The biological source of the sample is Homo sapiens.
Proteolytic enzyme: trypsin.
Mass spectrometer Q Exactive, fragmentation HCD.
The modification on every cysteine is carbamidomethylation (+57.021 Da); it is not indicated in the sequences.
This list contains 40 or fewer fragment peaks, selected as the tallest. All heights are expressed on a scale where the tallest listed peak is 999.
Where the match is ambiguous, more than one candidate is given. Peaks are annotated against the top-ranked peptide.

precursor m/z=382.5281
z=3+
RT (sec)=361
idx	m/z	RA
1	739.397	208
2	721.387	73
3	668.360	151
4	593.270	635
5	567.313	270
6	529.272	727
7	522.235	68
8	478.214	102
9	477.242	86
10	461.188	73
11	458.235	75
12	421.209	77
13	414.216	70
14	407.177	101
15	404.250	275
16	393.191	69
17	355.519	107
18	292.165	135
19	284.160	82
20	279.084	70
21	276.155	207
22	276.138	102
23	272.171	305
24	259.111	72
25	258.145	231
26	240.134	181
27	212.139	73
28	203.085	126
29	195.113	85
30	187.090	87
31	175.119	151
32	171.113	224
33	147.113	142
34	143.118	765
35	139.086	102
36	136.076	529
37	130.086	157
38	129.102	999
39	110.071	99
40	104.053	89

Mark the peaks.
147.113 = y(1) | 276.155 = y(2) | 404.250 = y(3) | 567.313 = y(4) | 284.160 = y(4)(2+) | 668.360 = y(5) | 739.397 = y(6) | 276.138 = b(2) | 407.177 = b(3) | 478.214 = b(4) | 129.102 = y(1)-H2O | 130.086 = y(1)-NH3 | 258.145 = y(2)-H2O | 721.387 = y(6)-H2O | 212.139 = b(2)-CH4SO | 259.111 = b(2)-NH3 | 414.216 = b(4)-CH4SO | 461.188 = b(4)-NH3 | 421.209 = internal-YKE | 104.053 = imm M | 136.076 = imm Y

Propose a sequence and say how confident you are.
KM(+15.99)MATYKEK
Conf.: confident, 98%

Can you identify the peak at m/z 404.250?
m/z 404.250: y(3), the last 3 residues (KEK), charge 1+.

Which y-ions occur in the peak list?
y1, y2, y3, y4, y5 and y6.

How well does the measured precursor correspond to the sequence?
Theoretical m/z = 382.5280, thus error = +0.4 ppm.

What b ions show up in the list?
b2, b3 and b4.